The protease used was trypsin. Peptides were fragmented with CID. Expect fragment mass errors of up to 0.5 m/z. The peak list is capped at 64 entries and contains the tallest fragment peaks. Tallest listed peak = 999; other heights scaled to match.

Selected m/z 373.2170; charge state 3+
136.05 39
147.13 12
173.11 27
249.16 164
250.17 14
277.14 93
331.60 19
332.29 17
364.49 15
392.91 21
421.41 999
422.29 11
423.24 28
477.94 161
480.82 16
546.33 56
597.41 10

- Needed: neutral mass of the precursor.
  The m/z less the proton mass (1.00728), all multiplied by 3, is 1116.629 Da.

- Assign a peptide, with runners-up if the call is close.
  YLGPAREAIK
Est. probability: 99%
Alternatives: none found

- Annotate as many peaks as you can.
  y7²⁺ at 392.91, y8²⁺ at 421.41, y9²⁺ at 477.94, b2 at 277.14, a2 at 249.16